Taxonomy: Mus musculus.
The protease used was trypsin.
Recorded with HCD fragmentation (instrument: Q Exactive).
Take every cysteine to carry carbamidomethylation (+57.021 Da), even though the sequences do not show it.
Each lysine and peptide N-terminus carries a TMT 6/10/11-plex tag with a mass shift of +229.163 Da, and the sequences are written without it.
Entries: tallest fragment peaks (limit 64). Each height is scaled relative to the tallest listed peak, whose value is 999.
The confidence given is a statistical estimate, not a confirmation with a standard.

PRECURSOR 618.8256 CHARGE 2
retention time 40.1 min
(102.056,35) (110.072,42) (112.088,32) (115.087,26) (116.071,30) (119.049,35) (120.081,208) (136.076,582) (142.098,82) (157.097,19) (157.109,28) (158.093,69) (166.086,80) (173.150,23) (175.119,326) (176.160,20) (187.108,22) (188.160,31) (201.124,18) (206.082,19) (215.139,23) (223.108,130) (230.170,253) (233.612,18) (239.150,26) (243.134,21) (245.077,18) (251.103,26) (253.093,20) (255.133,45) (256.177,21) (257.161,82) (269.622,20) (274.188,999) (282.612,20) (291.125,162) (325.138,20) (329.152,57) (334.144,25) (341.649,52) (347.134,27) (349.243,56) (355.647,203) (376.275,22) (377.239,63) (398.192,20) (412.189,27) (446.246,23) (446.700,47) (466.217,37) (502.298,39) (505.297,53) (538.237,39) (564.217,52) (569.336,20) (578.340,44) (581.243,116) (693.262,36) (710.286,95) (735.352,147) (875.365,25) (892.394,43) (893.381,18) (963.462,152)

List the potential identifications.
FQDDLDVR
Confidence in the match: very strong, 98%

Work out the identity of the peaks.
ion	m/z
Imm-R-NH3	112.088
Imm-F	120.081
y1-H2O	157.109
y1-NH3	158.093
y1	175.119
intact tag	230.170
y2-H2O	256.177
y2-NH3	257.161
y2	274.188
a1	349.243
b1	377.239
y4	502.298
b2	505.297
b4	735.352
b6	963.462

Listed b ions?
b1, b2, b4 and b6.